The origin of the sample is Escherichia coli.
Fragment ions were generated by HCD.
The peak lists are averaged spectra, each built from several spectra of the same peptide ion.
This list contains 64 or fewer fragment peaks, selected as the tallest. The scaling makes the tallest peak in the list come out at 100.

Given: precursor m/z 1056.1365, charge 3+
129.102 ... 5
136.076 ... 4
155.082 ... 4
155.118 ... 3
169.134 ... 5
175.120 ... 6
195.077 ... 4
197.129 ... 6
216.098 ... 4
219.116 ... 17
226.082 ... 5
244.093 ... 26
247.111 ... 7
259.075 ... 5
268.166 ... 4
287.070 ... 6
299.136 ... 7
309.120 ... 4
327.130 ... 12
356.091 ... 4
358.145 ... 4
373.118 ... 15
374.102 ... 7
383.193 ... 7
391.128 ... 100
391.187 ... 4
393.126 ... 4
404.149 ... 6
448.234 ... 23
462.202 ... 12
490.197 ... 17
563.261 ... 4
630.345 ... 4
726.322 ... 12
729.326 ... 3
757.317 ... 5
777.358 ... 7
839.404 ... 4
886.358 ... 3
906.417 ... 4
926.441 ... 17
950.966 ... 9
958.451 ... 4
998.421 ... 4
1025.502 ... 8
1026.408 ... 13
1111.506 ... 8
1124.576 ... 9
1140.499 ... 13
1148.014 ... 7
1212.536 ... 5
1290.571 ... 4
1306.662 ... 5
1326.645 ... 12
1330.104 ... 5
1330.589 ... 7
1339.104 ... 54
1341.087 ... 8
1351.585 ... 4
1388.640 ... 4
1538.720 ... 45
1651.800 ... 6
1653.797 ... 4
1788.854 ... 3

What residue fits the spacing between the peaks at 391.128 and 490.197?
The spacing comes out at 99.069. That corresponds to valine (V), residue mass 99.068.

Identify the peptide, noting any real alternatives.
NEM(+15.99)VPGVEGGMTC(+57.02)HLPDSDVVSIYDAAMR
Estimated confidence: very high
Next best: none

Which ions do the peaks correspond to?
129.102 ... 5 [unassigned]
136.076 ... 4 [imm. Y]
155.082 ... 4 [internal PG]
155.118 ... 3 [unassigned]
169.134 ... 5 [internal VP-CO]
175.120 ... 6 [y1]
195.077 ... 4 [unassigned]
197.129 ... 6 [internal VP]
216.098 ... 4 [a2]
219.116 ... 17 [internal M(+15.99)V-CO]
226.082 ... 5 [b2-H2O]
244.093 ... 26 [b2]
247.111 ... 7 [internal M(+15.99)V]
259.075 ... 5 [unassigned]
268.166 ... 4 [unassigned]
287.070 ... 6 [unassigned]
299.136 ... 7 [unassigned]
309.120 ... 4 [unassigned]
327.130 ... 12 [b3-CH4SO]
356.091 ... 4 [unassigned]
358.145 ... 4 [unassigned]
373.118 ... 15 [b3-H2O]
374.102 ... 7 [b3-NH3]
383.193 ... 7 [internal PGVE]
391.128 ... 100 [b3]
391.187 ... 4 [unassigned]
393.126 ... 4 [internal MTC(+57.02)]
404.149 ... 6 [unassigned]
448.234 ... 23 [y4]
462.202 ... 12 [a4]
490.197 ... 17 [b4]
563.261 ... 4 [y5]
630.345 ... 4 [unassigned]
726.322 ... 12 [y6]
729.326 ... 3 [unassigned]
757.317 ... 5 [unassigned]
777.358 ... 7 [unassigned]
839.404 ... 4 [y7]
886.358 ... 3 [unassigned]
906.417 ... 4 [unassigned]
926.441 ... 17 [y8]
950.966 ... 9 [unassigned]
958.451 ... 4 [unassigned]
998.421 ... 4 [unassigned]
1025.502 ... 8 [y9]
1026.408 ... 13 [unassigned]
1111.506 ... 8 [unassigned]
1124.576 ... 9 [y10]
1140.499 ... 13 [unassigned]
1148.014 ... 7 [y21²⁺]
1212.536 ... 5 [y22²⁺]
1290.571 ... 4 [y24²⁺]
1306.662 ... 5 [unassigned]
1326.645 ... 12 [y12]
1330.104 ... 5 [y25-H2O²⁺]
1330.589 ... 7 [y25-NH3²⁺]
1339.104 ... 54 [y25²⁺]
1341.087 ... 8 [unassigned]
1351.585 ... 4 [b25-NH3²⁺]
1388.640 ... 4 [y26²⁺]
1538.720 ... 45 [y14]
1651.800 ... 6 [y15]
1653.797 ... 4 [unassigned]
1788.854 ... 3 [y16]

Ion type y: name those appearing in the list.
y1, y4, y5, y6, y7, y8, y9, y10, y12, y14, y15, y16, y21, y22, y24, y25 and y26.

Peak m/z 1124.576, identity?
m/z 1124.576 is labelled y10, which refers to the last 10 residues (VVSIYDAAMR), charge 1+.

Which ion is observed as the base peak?
It is b3 at m/z 391.128: the first 3 residues (NEM), charge 1+.

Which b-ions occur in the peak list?
b2, b3 and b4.